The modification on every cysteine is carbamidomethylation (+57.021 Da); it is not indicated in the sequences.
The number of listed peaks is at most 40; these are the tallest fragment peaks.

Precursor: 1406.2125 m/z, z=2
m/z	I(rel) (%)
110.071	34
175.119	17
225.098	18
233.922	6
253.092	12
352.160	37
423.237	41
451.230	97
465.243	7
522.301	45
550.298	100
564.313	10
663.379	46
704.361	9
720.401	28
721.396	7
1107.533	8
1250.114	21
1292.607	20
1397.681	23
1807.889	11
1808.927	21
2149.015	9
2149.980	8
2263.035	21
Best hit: VVDHVLGPLNSSTSLGQNTSTSSNLQR
Confidence: strong, 90%
Modifications: none; Calculated monoisotopic mass: 2810.4159 Da; Error: -1.9 ppm; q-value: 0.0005; Protein match: Histone-lysine N-methyltransferase 2A (KMT2A, Q03164); Location: 2242-2268; Observed mass: 2810.410 Da; Order not shown by the fragments: V1-H4, P8-L15, G16-Q17, N18-T21, S22-Q26
Fragment assignments: {"Imm-H": 110.071, "y1": 175.119, "internal DH-CO": 225.098, "internal DH": 253.092, "internal VDH": 352.160, "b4": 451.230, "internal DHVL": 465.243, "a5": 522.301, "b5": 550.298, "b6": 663.379, "y6": 704.361, "b7": 720.401, "y10": 1107.533, "y12": 1292.607, "p-NH3 2+": 1397.681, "y21": 2149.015}

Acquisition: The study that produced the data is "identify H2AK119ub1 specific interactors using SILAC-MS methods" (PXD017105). Species: Homo sapiens. The sample: strain: HEK293T; material: nuclear extract pull-down; extract: mononucleosome pull-down, in-gel digest; bait: H2AK119ub1 mononucleosome and unmodified H2A mononucleosome mixed. Cleaved with trypsin. Recorded with HCD fragmentation (instrument: Q Exactive).